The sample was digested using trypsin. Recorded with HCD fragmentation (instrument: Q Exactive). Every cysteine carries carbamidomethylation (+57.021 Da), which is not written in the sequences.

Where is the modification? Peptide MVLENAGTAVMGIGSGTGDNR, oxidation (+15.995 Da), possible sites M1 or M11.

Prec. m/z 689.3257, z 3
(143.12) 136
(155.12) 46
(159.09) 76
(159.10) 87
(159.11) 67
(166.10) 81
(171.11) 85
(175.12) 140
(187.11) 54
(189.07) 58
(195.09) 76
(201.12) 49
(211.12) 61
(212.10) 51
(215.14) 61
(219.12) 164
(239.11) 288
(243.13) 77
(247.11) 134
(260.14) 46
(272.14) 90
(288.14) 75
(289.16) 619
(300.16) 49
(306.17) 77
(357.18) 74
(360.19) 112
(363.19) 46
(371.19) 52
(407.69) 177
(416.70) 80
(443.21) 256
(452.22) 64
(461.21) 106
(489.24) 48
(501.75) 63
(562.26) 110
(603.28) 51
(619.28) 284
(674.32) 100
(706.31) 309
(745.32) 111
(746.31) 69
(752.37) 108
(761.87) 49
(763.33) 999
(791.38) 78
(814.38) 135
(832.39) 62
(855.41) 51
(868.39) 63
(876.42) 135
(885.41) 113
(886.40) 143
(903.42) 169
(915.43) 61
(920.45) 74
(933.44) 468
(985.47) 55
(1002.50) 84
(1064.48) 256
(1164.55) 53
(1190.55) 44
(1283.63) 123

Fits M1, not M11: b2 at 247.11, b9 at 903.42 and y11 at 1064.48. The residue carrying it is M1: M[+15.9949]VLENAGTAVMGIGSGTGDNR.

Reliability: very high
Annotation: y8 at 763.33; y2 at 289.16; y10 at 933.44; y7 at 706.31; y6 at 619.28; y11 at 1064.48; b9 at 903.42; a2 at 219.12; b9-17 at 886.40; y1 at 175.12; int AV-28 at 143.12; b8-18 at 814.38; y9 at 876.42; b2 at 247.11; b9-18 at 885.41; b3 at 360.19; y8-18 at 745.32; y5 at 562.26; y4 at 461.21; b6 at 674.32; y2-17 at 272.14; int AV at 171.11; b10 at 1002.50; int LE at 243.13; int VMG at 288.14; int LEN at 357.18; b8 at 832.39; int LE-28 at 215.14; y10-18 at 915.43; int MG at 189.07; b10-17 at 985.47; b5 at 603.28; b4 at 489.24; b12 at 1190.55